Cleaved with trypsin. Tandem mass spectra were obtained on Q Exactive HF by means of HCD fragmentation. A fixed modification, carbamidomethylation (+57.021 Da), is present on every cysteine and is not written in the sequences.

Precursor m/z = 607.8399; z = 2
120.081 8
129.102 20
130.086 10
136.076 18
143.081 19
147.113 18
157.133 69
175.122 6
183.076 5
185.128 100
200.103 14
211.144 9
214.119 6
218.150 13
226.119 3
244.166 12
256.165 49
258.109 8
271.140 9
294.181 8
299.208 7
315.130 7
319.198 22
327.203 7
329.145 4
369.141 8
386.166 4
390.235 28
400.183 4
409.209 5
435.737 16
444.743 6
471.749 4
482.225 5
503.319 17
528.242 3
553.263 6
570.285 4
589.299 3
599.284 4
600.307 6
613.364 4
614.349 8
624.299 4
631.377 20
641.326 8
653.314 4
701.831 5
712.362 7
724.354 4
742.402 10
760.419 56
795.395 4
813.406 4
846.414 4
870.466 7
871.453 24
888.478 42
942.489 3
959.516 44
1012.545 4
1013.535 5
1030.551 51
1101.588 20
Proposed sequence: LAAAQEQLATAK (0.99)
Chemical formula: C52H91N15O18; Precursor mass error: -1.2 ppm; Order not shown by the fragments: none
Peak assignments: {"129.102": "y1-18", "130.086": "y1-17", "143.081": "internal AA", "147.113": "y1", "157.133": "a2", "185.128": "b2", "200.103": "internal AQ", "214.119": "internal AAA", "218.150": "y2", "256.165": "b3", "258.109": "internal QE", "271.140": "internal AAQ", "299.208": "a4", "319.198": "y3", "327.203": "b4", "329.145": "internal AQE", "386.166": "internal QEQ", "390.235": "y4", "400.183": "internal AAQE", "435.737": "y8-18^2", "444.743": "y8^2", "471.749": "y9-17^2", "503.319": "y5", "613.364": "y6-18", "614.349": "y6-17", "631.377": "y6", "712.362": "b7", "742.402": "y7-18", "760.419": "y7", "870.466": "y8-18", "871.453": "y8-17", "888.478": "y8", "942.489": "y9-17", "959.516": "y9", "1012.545": "y10-18", "1013.535": "y10-17", "1030.551": "y10", "1101.588": "y11"}